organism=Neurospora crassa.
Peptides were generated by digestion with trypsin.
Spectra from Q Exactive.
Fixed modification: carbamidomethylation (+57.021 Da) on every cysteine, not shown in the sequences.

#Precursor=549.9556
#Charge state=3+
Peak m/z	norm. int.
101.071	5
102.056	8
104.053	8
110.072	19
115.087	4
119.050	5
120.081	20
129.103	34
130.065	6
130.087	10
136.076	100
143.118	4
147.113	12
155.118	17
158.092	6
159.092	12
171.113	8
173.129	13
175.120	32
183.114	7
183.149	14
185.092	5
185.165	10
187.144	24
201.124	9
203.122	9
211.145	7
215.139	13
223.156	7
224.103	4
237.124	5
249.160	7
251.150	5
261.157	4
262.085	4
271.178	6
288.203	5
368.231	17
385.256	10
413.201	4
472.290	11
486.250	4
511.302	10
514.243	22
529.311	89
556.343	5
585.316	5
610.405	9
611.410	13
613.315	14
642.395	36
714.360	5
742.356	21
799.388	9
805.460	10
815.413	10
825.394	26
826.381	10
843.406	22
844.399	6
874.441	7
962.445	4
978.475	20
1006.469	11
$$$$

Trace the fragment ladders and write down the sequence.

Precursor record: m/z 549.9556 | charge 3+ | neutral mass 1646.845 Da.

The y series goes from the C-terminus, and its starting value is water plus a proton (19.018):
y1 175.120: +156.102 = R
y2 288.203: +113.083 = L/I
y3 385.256: +97.053 = P
y4 472.290: +87.034 = S
y5 529.311: +57.021 = G
y6 642.395: +113.084 = L/I
y7 805.460: +163.065 = Y
From the last y ion up to MH+: 842.39 = residues left unassigned

Take a proton (1.007) as the start and read the b series from the N-terminus:
b? 514.243: +513.236 = residues left unassigned
b? 613.315: +99.072 = V
b? 742.356: +129.041 = E
b? 843.406: +101.050 = T
b? 1006.469: +163.063 = Y

Reading, N- to C-terminus: [513.236 Da]VETYLGSPLR (unresolved stretches are given as masses). Any L could be I.

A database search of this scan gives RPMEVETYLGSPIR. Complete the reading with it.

Gap 513.236 -> RPME (513.237)
The peptide's calculated mass is 1646.845 Da.

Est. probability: 0.99
Peak labels:
* 102.056 = E immonium
* 104.053 = M immonium
* 136.076 = Y immonium
* 143.118 = internal LG-CO
* 158.092 = y(1)-NH3
* 171.113 = internal LG
* 175.120 = y(1)
* 183.149 = internal PI-CO
* 185.092 = internal SP
* 211.145 = internal PI
* 271.178 = y(2)-NH3
* 288.203 = y(2)
* 368.231 = y(3)-NH3
* 385.256 = y(3)
* 413.201 = b(7)-H2O²⁺
* 472.290 = y(4)
* 486.250 = a(4)
* 511.302 = y(5)-H2O
* 514.243 = b(4)
* 529.311 = y(5)
* 585.316 = a(5)
* 613.315 = b(5)
* 642.395 = y(6)
* 714.360 = a(6)
* 742.356 = b(6)
* 805.460 = y(7)
* 815.413 = a(7)
* 825.394 = b(7)-H2O
* 826.381 = b(7)-NH3
* 843.406 = b(7)
* 978.475 = a(8)
* 1006.469 = b(8)